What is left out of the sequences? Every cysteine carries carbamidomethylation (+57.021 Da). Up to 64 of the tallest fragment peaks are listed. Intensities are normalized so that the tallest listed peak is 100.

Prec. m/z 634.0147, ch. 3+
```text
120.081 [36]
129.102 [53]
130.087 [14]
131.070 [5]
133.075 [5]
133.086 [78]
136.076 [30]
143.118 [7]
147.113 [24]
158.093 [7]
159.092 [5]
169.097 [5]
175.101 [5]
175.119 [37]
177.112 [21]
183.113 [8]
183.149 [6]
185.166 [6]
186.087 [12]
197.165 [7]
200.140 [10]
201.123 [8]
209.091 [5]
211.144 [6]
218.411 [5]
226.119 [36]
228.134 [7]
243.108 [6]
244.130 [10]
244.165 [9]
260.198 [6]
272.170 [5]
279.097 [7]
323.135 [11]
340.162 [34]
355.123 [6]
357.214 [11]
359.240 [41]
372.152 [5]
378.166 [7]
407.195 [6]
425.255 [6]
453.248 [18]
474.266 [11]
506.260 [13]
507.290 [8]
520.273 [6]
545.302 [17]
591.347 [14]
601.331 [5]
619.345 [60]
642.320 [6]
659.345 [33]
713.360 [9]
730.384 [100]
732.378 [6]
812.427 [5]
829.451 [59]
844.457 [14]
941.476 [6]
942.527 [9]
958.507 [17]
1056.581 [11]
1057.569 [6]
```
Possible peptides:
#1 KDYVLPQNLVANADLAR	99%
Mods: none
Calculated mass: 1899.0214 Da
Precursor error: +0.5 ppm
Intensity explained: 65%
Measured neutral mass: 1899.022 Da
Ions assigned: y7+ = 730.384; b5+ = 619.345; y8+ = 829.451; y3+ = 359.240; y1+ = 175.119; b2-H2O+ = 226.119; internal PQN = 340.162; y6+ = 659.345; imm(Y) = 136.076; internal LPQN = 453.248; b8+ = 958.507; y5+ = 545.302; b7+ = 844.457; a5+ = 591.347; b4+ = 506.260; internal AN = 186.087; y10+ = 1056.581; y4+ = 474.266; b2+ = 244.130; internal NL-CO = 200.140; y7-NH3+ = 713.360; y9+ = 942.527; internal NL = 228.134; y1-NH3+ = 158.093; internal DYV = 378.166; internal DY = 279.097; internal LP-CO = 183.149; y6-NH3+ = 642.320; b3+ = 407.195; internal LP = 211.144; y10-NH3++ = 520.273; internal QN = 243.108; b8-NH3+ = 941.476; internal ANAD = 372.152; y8-NH3+ = 812.427; b5-H2O+ = 601.331

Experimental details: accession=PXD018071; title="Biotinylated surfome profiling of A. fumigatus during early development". Organism of origin: Aspergillus fumigatus CEA10. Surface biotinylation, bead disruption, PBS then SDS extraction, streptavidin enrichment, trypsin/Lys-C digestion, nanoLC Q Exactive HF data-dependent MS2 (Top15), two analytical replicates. Sample conditions: strain: CEA10; extract: SDS buffer extract. Digested with trypsin. The spectra were recorded on Q Exactive HF.